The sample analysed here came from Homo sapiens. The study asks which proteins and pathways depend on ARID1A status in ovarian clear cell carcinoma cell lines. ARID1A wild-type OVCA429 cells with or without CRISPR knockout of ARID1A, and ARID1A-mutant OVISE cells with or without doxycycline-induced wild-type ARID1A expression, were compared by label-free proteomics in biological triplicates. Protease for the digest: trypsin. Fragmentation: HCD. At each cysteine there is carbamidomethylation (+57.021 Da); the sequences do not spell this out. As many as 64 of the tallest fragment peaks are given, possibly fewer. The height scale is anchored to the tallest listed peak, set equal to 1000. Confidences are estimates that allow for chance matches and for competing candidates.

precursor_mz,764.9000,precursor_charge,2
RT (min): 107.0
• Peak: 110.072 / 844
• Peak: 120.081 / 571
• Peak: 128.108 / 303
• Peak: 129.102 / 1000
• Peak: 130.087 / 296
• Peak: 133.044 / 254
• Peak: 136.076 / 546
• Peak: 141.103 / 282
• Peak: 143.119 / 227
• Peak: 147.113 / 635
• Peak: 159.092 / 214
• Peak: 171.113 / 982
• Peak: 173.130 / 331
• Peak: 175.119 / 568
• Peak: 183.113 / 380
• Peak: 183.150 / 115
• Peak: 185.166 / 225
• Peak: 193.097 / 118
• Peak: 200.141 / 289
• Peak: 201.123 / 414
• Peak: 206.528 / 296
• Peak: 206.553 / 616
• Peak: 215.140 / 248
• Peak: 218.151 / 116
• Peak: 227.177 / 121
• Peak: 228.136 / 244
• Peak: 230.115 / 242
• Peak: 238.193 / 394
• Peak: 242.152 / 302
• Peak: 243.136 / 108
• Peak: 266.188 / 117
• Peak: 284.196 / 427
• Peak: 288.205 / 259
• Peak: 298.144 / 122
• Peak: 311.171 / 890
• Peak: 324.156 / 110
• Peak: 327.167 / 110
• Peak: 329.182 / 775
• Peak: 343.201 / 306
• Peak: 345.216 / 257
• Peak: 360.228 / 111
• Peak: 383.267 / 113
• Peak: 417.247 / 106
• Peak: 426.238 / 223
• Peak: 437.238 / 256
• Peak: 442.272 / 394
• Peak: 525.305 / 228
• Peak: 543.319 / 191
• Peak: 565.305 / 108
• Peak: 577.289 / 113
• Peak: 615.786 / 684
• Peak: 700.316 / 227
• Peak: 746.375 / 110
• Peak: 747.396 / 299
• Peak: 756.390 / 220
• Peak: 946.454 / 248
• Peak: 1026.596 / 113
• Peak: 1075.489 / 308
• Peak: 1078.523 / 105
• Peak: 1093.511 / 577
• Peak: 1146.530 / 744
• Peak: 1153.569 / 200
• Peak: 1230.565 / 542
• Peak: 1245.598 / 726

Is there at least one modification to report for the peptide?
Yes, modified as follows: acetylation on the N-terminus.

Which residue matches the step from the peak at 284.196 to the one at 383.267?
The interval measures 99.071 and matches valine (V), residue mass 99.068.

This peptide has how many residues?
Number of residues: 15.

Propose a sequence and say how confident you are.
[+42.0106]-IKVAEDEAEAAAAAK
Conf.: 99%

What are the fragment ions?
128.108 (a1); 129.102 (y1-18); 130.087 (y1-17); 147.113 (y1); 200.141 (y2-18); 201.123 (y2-17); 218.151 (y2); 266.188 (b2-18); 284.196 (b2); 343.201 (y4-17); 360.228 (y4); 383.267 (b3); 756.390 (parent-17^2); 946.454 (y10); 1075.489 (y11); 1146.530 (y12); 1245.598 (y13)